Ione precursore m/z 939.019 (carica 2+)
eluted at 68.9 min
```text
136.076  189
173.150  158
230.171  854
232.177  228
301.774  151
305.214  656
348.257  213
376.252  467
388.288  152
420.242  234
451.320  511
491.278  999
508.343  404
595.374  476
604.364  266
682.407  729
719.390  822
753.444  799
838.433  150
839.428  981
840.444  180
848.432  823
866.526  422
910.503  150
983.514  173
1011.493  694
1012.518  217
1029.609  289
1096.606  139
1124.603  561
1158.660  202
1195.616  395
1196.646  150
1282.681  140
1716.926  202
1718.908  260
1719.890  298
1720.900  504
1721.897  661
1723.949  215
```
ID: (tmtpro)-ADIDEYLASSGK(tmtpro) (90%)
PTMs: a TMTpro tag on the N-terminus and a TMTpro tag on K12; Calculated monoisotopic mass: 1876.0075 Da; Bonds covered: 11 of 11; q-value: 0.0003; Precursor neutral mass: 1876.023 Da; Residues whose order the peaks leave open: none
Ions assigned:
* 136.08 = immonium Y
* 305.21 = intact tag
* 348.26 = a1
* 376.25 = b1
* 451.32 = y1
* 491.28 = b2
* 508.34 = y2
* 595.37 = y3
* 604.36 = b3
* 682.41 = y4
* 719.39 = b4
* 753.44 = y5
* 848.43 = b5
* 866.53 = y6
* 1011.49 = b6
* 1195.62 = b8

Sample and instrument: The biological material was derived from Arabidopsis thaliana. Sample details: material: seedlings; medium: MS solid medium. The digestion used trypsin. Fragmentation by HCD; spectra measured on Q Exactive HF.